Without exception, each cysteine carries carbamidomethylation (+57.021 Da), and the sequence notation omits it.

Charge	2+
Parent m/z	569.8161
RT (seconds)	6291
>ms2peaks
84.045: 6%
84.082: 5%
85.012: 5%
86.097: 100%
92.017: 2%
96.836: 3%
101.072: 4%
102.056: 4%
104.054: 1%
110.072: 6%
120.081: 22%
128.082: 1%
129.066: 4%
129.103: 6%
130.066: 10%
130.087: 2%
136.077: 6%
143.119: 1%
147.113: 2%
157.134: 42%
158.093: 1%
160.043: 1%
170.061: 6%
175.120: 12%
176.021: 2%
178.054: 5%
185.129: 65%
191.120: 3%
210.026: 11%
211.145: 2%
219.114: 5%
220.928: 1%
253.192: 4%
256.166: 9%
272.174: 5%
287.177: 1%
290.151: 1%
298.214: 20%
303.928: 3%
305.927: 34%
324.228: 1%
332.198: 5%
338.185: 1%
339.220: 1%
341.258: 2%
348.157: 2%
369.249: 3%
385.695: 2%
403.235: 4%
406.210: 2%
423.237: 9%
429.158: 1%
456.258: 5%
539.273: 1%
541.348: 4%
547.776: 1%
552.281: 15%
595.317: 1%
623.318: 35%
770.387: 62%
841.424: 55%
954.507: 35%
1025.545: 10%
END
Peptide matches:
#1 LALAFAEFTR (confidence 0.99)
Molecular formula: C54H83N13O14
Calculated mass: 1137.6182 Da
Mass error: -0.5 ppm
Matched intensity: 78%
Backbone bonds with an ion: 8 of 9
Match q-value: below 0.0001
Neutral mass: 1137.618 Da
Order not fixed by the main ion series: F8-T9
Annotated peaks:
* 84.05 = imm. E-H2O
* 86.10 = imm. L/I
* 102.06 = imm. E
* 120.08 = imm. F
* 157.13 = a(2)
* 158.09 = y(1)-NH3
* 175.12 = y(1)
* 185.13 = b(2)
* 191.12 = AF-CO internal
* 219.11 = AF internal
* 256.17 = ALA internal
* 290.15 = AFA internal
* 298.21 = b(3)
* 332.20 = LAF internal
* 341.26 = a(4)
* 348.16 = FAE internal
* 369.25 = b(4)
* 385.70 = y(6) 2+
* 403.24 = ALAF internal
* 406.21 = y(3)-NH3
* 423.24 = y(3)
* 552.28 = y(4)
* 623.32 = y(5)
* 770.39 = y(6)
* 841.42 = y(7)
* 954.51 = y(8)
* 1025.55 = y(9)

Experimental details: Digested with trypsin. Instrument | Q Exactive.